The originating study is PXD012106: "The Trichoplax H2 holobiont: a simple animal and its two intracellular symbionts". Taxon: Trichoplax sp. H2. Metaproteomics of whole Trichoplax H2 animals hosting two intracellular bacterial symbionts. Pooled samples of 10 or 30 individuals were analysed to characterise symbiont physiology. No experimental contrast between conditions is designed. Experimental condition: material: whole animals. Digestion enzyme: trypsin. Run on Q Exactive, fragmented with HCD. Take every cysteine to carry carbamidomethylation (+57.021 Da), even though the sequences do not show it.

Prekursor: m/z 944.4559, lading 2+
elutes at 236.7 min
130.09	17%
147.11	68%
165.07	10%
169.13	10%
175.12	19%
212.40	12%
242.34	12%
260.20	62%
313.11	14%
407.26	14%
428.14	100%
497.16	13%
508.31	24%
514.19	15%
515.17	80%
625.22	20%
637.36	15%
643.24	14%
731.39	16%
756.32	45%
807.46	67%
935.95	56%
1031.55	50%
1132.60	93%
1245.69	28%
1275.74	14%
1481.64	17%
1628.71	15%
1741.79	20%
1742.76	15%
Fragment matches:
* 428.14 = b4
* 1132.60 = y10
* 515.17 = b5
* 147.11 = y1
* 807.46 = y7
* 260.20 = y2
* 935.95 = prec-17^2+
* 1031.55 = y9
* 756.32 = b7
* 1245.69 = y11
* 508.31 = y4
* 625.22 = b6-18
* 1741.79 = b16
* 1481.64 = b14
* 130.09 = y1-17
* 1628.71 = b15
* 637.36 = y5
* 313.11 = b3
* 643.24 = b6
* 407.26 = y3
* 497.16 = b5-18
Peptide candidates:
1. [Gln->pyro-Glu]-QSNDSQLTSHGLETFLK, probability 99%
PTMs: cyclisation to pyroglutamate on the N-terminus | Monoisotopic mass: 1886.9010 Da | Bonds covered: 12 of 16 | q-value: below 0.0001 | Neutral mass: 1886.897 Da